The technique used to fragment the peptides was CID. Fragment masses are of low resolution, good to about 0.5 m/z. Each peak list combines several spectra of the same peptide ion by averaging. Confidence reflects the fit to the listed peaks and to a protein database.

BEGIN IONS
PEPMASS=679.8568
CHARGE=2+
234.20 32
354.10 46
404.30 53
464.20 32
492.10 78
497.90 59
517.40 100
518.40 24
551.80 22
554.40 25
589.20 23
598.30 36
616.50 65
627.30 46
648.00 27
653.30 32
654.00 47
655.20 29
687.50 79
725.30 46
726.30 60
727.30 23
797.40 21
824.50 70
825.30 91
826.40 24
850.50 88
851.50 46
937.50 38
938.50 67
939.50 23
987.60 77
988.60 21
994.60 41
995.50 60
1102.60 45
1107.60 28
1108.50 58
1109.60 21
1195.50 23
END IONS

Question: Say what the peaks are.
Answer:
234.20  y_2
354.10  b_3-H2O
404.30  y_4
517.40  y_5
518.40  y_5 isotope
551.80  y_10^2
554.40  b_10-H2O^2
616.50  y_6
687.50  y_7
725.30  b_6-H2O
850.50  y_8
851.50  y_8 isotope
937.50  b_8-H2O
938.50  b_8-NH3
939.50  b_8-NH3 isotope
987.60  y_9
988.60  y_9 isotope
1102.60  y_10
1107.60  b_10-H2O
1195.50  b_11-NH3

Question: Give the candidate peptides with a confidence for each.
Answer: QQDHYAVLGLSK - high, 99%

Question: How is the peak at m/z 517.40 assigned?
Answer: The m/z 517.40 peak is y_5, meaning the last 5 residues (LGLSK), charge 1+.